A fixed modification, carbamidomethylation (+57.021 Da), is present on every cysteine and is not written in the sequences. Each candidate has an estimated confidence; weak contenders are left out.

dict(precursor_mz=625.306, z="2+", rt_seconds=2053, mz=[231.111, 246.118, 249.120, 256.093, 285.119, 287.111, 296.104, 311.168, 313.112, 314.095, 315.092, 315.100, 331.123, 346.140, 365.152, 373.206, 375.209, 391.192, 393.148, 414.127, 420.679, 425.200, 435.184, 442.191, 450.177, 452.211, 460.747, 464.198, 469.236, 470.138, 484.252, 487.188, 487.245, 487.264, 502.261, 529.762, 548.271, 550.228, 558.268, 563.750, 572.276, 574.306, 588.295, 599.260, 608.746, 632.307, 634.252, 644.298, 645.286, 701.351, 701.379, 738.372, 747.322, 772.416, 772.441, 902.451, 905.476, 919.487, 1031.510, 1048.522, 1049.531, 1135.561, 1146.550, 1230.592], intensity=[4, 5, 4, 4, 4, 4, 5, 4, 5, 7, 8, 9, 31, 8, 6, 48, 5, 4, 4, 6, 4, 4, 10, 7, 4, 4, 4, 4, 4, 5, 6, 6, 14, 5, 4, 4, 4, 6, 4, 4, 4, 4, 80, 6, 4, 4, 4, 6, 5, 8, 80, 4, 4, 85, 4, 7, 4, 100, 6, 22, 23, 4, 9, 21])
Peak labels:
313.11: b3-H2O
314.10: b3-NH3
331.12: b3
373.21: y3
435.18: int SEFA
442.19: int TNPE
469.24: y4-H2O
487.25: y4
588.30: y5
644.30: b6-H2O
645.29: b6-NH3
701.38: y6
772.42: y7
902.45: y8-NH3
919.49: y8
1048.52: y9
1049.53: y9 isotope
1135.56: y10
Top candidate: NSEFALTNPEK (99%)
Modified residues: none | Molecular formula: C54H84N14O20 | Calculated mass: 1248.5986 Da | Intensity explained: 69% | Backbone bonds with an ion: 8 of 10 | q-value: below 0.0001 | Species: Bos taurus | Observed mass: 1248.597 Da | Stretches of unproven order: P9-K11

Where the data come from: Organism: Bos taurus. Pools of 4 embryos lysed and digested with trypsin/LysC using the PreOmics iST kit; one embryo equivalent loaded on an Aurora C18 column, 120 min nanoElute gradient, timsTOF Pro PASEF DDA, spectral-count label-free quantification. Recorded for this sample: material: pool of 4 embryos; time: 4-6 cell stage. Proteolysis: trypsin. The instrument in this experiment was timsTOF.